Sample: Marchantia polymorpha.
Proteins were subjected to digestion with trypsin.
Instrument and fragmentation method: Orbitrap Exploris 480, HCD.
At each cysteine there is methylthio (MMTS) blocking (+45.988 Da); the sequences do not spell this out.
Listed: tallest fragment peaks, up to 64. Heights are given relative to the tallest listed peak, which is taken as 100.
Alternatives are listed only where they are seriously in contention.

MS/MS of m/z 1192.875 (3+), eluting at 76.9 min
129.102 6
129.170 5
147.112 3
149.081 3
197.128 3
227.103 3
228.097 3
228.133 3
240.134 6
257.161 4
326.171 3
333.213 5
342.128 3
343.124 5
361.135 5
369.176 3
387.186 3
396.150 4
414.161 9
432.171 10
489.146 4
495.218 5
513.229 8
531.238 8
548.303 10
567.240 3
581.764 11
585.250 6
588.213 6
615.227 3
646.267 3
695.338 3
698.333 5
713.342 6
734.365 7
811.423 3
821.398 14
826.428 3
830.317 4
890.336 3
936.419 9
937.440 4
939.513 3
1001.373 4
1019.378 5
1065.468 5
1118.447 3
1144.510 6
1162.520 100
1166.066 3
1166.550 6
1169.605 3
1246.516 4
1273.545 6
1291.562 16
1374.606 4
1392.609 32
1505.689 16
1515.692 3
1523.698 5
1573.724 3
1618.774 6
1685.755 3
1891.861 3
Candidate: GSTDAVDEDEVQKPDVGSEILTEPEDSGESQSVK (prob. 99%)
Molecular formula: C146H234N38O66
Theoretical neutral mass: 3575.6122 Da
Intensity explained: 82%
Bond coverage: 22 of 33
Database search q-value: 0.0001
Precursor neutral mass: 3575.603 Da
Residues the ladder does not order: G1-D4, E8-D9, P14-V16, G17-E19, G28-E29, S30-Q31, S32-V33
Identified fragments:
147.11: y1 +K
333.21: y3 +SV
548.30: y5 +SQ
734.37: y7 +GE
821.40: y8 +S
936.42: y9 +D
1065.47: y10 +E
1162.52: y11 +P
581.76: y11++
1291.56: y12 +E
1392.61: y13 +T
1505.69: y14 +L
1618.77: y15 +I
1891.86: y18 +GSE
1166.07: y22++
1523.70: y28++
361.14: b4
432.17: b5 +A
531.24: b6 +V
646.27: b7 +D
890.34: b9 +ED
1019.38: b10 +E
1118.45: b11 +V
1374.61: b13 +QK
1685.76: b16 +PDV
129.10: y1-H2O
1144.51: y11-H2O
1273.55: y12-H2O
937.44: y18-H2O++
228.10: b3-H2O
343.12: b4-H2O
414.16: b5-H2O
513.23: b6-H2O
1001.37: b10-H2O
227.10: EP internal
228.13: VQ internal
257.16: QK internal
342.13: PED internal
369.18: PDVG internal
387.19: TDAV internal
489.15: DEDE internal
585.25: PDVGSE internal
615.23: PEDSGE internal